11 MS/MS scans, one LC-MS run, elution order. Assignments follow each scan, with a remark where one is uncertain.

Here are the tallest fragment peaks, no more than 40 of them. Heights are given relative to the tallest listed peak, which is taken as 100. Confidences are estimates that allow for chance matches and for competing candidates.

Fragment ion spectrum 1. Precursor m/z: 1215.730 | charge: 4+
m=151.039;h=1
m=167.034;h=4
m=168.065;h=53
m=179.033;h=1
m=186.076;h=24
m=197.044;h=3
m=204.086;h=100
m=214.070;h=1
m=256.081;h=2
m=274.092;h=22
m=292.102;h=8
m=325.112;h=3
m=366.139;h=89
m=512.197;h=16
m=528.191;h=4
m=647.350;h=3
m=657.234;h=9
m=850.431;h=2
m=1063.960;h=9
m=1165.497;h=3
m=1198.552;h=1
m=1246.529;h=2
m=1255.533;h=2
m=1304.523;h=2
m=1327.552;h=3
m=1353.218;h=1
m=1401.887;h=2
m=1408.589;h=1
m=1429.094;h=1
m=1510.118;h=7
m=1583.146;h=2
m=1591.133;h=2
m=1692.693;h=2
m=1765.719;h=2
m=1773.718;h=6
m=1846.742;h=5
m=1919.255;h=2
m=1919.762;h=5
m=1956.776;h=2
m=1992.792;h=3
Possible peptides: no reliable match

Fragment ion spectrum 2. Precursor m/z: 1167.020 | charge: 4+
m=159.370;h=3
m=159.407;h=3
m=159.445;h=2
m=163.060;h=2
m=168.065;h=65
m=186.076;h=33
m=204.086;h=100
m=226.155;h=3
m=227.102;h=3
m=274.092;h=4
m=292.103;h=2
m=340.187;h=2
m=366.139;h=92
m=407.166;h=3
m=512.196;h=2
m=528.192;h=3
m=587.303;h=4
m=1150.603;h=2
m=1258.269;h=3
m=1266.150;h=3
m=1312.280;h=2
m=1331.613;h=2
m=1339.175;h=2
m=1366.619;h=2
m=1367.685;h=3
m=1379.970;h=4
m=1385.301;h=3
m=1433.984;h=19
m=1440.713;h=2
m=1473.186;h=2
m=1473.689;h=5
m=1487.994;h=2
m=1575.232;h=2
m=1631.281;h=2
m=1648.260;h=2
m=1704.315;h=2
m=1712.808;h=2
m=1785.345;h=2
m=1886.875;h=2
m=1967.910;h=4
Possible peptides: not identified

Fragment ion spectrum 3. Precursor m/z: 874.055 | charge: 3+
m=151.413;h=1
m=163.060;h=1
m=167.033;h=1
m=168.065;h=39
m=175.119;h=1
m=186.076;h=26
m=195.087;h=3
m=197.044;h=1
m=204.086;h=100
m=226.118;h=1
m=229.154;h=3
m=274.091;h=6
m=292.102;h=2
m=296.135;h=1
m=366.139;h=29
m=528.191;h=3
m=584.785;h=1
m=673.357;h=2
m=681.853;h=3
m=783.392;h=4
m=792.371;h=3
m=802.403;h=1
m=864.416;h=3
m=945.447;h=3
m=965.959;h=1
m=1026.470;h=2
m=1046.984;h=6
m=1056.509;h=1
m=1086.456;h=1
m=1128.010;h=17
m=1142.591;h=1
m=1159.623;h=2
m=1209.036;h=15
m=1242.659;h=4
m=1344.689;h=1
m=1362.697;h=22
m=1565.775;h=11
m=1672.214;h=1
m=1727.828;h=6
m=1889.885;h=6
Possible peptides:
* GHTLTLNFTR with an N-glycan of about 1461 Da, composition not settled | 90%
Ion assignments: oxonium HexNAc 204.086, oxonium HexNAc-2H2O 168.065, oxonium HexHexNAc 366.139, oxonium HexNAc-H2O 186.076, Y1 1362.697, Y2 1565.775, Y3 1727.828, Y4 1889.885, Y2++ 783.392, b2 195.087, Y1++ 681.853, Y4++ 945.447, Y3++ 864.416, oxonium Hex2HexNAc 528.191, Y5++ 1026.470, Y0 1159.623, b3 296.135, y1 175.119

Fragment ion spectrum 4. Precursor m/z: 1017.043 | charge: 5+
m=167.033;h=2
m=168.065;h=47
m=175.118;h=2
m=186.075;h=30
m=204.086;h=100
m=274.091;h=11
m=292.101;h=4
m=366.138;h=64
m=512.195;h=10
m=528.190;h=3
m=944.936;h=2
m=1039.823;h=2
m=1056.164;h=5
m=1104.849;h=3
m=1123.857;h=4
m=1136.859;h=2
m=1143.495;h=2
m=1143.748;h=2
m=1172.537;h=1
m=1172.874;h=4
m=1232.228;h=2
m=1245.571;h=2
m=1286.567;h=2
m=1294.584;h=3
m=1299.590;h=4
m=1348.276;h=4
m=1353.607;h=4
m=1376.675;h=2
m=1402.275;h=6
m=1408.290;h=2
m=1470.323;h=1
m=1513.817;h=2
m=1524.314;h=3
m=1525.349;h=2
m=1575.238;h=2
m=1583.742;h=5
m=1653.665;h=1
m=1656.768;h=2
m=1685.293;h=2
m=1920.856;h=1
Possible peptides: unidentified

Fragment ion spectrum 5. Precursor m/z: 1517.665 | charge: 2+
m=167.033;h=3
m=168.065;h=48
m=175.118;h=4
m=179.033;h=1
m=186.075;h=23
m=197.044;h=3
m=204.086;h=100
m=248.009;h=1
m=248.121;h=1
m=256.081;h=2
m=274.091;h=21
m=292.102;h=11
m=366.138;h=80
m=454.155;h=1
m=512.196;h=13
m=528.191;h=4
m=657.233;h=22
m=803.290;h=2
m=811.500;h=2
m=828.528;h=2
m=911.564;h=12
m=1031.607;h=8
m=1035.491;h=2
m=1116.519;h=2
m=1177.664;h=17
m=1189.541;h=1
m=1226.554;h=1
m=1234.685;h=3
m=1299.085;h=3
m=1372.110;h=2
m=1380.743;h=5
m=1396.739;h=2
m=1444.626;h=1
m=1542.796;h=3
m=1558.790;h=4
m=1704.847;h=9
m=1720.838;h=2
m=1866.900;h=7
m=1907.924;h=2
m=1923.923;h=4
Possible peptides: no peptide assigned

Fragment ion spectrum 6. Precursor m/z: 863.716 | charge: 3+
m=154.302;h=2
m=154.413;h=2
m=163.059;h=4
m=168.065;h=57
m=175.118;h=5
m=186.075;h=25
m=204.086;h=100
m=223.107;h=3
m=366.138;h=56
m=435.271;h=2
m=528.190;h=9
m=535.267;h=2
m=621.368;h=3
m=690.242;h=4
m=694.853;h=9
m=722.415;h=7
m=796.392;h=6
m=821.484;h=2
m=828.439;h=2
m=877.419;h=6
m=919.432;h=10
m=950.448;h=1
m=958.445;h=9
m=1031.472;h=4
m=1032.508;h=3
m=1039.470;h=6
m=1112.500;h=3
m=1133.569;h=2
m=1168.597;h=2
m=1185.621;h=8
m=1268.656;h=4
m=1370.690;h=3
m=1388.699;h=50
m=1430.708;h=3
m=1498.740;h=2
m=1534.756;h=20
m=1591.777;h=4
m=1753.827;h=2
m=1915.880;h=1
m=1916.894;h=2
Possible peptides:
* SYN[Glycan:HexNAc3Hex4Fuc1]VTSVLFR | 90%
Ion assignments: oxonium HexNAc 204.086, oxonium HexNAc-2H2O 168.065, oxonium HexHexNAc 366.138, Y1 1388.699, oxonium HexNAc-H2O 186.075, Y1+Fuc 1534.756, oxonium Hex2HexNAc 528.190, Y1++ 694.853, Y4++ 958.445, Y0 1185.621, y6 722.415, Y2++ 796.392, Y5++ 1039.470, Y3++ 877.419, y1 175.118, Y2 1591.777, y5 621.368, a2 223.107, y3 435.271, y7 821.484, Y4 isotope 1916.894, Y3 1753.827, Y4 1915.880

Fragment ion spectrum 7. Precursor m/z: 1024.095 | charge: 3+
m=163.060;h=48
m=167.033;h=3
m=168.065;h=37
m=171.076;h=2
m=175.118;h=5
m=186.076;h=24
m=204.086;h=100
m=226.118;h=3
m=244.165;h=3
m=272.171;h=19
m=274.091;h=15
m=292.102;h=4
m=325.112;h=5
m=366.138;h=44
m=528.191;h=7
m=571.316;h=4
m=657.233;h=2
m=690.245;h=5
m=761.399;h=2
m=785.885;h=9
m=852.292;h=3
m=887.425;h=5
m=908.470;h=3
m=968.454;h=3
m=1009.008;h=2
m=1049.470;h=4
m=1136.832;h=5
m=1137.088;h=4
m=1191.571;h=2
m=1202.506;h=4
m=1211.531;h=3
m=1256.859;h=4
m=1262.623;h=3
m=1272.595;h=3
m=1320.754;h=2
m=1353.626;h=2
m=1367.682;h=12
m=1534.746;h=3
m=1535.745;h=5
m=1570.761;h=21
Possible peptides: no reliable match

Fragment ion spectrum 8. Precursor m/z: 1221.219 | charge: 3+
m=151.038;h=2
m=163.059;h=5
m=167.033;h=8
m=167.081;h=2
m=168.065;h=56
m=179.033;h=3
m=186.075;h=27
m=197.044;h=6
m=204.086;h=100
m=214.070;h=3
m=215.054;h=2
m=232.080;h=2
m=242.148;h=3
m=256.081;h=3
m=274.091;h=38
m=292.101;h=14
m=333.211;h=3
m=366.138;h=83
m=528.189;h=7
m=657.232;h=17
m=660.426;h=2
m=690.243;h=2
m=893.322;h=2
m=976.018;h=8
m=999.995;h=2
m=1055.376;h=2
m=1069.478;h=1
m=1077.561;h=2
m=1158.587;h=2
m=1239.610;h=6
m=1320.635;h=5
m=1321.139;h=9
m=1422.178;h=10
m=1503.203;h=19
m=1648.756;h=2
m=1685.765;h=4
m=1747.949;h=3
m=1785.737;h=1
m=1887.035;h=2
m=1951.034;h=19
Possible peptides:
* LQLSNGN[Glycan:HexNAc4Hex5NeuAc1]M[Oxidation]TLTLLSVK | 90%
Ion assignments: oxonium HexNAc 204.086, oxonium HexHexNAc 366.138, oxonium HexNAc-2H2O 168.065, oxonium NeuAc-H2O 274.091, oxonium HexNAc-H2O 186.075, Y1 1951.034, oxonium HexHexNAcNeuAc 657.232, oxonium NeuAc 292.101, Y5++ isotope 1321.139, Y1++ 976.018, oxonium Hex2HexNAc 528.189, Y4++ 1239.610, Y5++ 1320.635, b2 242.148, y3 333.211, Y0 1747.949, y6 660.426, Y2++ 1077.561, Y3++ 1158.587

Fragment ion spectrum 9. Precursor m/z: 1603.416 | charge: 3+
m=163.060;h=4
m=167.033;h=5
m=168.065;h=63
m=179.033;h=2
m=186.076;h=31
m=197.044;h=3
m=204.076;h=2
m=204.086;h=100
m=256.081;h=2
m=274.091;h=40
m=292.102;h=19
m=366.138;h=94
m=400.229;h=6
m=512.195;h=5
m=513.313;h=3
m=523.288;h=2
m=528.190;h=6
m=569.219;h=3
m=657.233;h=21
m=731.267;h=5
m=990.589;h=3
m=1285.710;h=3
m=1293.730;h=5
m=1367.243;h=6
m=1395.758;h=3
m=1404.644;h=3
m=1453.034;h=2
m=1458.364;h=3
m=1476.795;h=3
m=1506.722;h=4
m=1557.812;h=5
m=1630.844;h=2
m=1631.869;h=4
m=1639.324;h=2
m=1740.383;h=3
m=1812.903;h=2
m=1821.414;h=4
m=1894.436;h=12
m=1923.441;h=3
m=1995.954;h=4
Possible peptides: no reliable match

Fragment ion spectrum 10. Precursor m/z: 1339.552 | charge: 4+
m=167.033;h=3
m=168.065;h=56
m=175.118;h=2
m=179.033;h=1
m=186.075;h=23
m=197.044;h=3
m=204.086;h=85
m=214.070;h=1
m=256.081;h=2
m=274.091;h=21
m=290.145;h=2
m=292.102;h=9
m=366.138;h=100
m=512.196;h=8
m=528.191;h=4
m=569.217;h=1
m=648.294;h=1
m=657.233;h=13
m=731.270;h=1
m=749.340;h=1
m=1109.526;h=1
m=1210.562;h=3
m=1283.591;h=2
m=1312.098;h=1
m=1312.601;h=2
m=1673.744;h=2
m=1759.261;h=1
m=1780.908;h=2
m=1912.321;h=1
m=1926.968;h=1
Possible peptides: no reliable match

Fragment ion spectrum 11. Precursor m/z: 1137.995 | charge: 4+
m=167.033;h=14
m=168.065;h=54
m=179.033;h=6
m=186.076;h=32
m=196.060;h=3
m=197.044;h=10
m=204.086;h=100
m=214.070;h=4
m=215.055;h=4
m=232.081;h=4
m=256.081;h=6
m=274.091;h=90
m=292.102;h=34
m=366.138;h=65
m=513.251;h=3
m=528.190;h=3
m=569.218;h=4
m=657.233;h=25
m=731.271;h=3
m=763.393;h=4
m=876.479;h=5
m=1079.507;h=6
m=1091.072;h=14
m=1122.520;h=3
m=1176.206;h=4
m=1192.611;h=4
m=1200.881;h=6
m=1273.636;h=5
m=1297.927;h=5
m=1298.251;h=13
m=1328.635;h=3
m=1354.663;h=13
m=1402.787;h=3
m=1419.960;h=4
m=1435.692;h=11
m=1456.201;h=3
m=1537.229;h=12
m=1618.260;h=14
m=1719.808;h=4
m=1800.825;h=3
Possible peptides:
* NSFN[Glycan:HexNAc5Hex6NeuAc2]ISNLLVLHLSHNR as its M+1 isotope | 90%
Ion assignments: oxonium HexNAc 204.086, oxonium NeuAc-H2O 274.091, oxonium HexHexNAc 366.138, oxonium HexNAc-2H2O 168.065, oxonium NeuAc 292.102, oxonium HexNAc-H2O 186.076, oxonium HexHexNAcNeuAc 657.233, Y1++ 1091.072, Y4++ 1354.663, Y5++ 1435.692, Y3++ 1273.636, y7 876.479, y6 763.393, Y2++ 1192.611, oxonium Hex2HexNAc 528.190, y12 1402.787, y4 513.251

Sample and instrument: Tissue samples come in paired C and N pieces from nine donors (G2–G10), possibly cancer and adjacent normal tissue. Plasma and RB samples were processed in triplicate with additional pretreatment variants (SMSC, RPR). The digest was prepared with trypsin. MS/MS fragmentation: HCD.